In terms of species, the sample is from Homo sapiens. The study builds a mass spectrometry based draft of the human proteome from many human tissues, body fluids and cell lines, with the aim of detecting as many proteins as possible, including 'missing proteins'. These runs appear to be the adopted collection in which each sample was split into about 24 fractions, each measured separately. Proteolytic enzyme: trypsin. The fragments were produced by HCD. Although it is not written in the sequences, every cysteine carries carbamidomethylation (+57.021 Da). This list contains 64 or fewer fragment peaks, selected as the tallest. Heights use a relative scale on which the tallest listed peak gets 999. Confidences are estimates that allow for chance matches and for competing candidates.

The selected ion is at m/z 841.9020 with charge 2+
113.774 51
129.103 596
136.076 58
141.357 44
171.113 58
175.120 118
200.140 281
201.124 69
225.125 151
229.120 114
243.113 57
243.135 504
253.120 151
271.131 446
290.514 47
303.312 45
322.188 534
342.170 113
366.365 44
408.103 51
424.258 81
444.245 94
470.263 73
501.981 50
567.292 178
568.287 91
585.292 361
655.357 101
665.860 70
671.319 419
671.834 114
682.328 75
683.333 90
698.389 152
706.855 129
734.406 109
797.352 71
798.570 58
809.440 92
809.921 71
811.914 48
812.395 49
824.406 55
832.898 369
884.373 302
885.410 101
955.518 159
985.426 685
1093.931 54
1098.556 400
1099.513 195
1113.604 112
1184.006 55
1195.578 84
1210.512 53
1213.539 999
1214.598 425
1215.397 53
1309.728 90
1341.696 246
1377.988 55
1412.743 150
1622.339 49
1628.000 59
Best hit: (ac)-DLAKDITSDTSGDFR (near certain)
PTMs: acetylation on the N-terminus
Calculated monoisotopic mass: 1681.7795 Da
Error: +5.9 ppm
Share of listed intensity explained: 52%
Source protein: Annexin A1 (ANXA1, P04083)
Location: 163-177
Precursor neutral mass: 1681.789 Da
Interpreted peaks: y1 at 175.120, y2 at 322.188, y6 at 682.328, y7 at 797.352, y8 at 884.373, y9 at 985.426, y11 at 1213.539, y12 2+ at 671.319, b2 at 271.131, b3 at 342.170, b4 at 470.263, b5 at 585.292, b2-H2O at 253.120, a2 at 243.135, precursor-H2O 2+ at 832.898, internal-AK at 200.140, internal-DI-CO at 201.124, internal-DI at 229.120